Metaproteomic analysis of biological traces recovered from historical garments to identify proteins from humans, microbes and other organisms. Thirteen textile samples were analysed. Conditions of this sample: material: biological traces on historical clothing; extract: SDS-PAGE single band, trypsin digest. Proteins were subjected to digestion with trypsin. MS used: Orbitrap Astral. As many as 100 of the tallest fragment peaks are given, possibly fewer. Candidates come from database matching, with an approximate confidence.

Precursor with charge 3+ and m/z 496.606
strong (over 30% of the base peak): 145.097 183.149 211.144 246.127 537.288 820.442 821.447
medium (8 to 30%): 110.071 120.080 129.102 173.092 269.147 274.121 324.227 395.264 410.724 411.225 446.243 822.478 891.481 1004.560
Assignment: C[+57.0215]LPLLAPSVPHQR, probability 80% or something else, probability 20%
Fragment matches: 537.29 is y4, 269.15 is y4(2+), 820.44 is y7, 410.72 is y7(2+), 891.48 is y8, 446.24 is y8(2+), 1004.56 is y9, 274.12 is b2, 246.13 is a2, 183.15 is internal-LP-CO, 211.14 is internal-LP, 324.23 is internal-LPL, 395.26 is internal-PLLA, 110.07 is H immonium, 411.23 is y7(2+) iso1, 821.45 is y7 iso1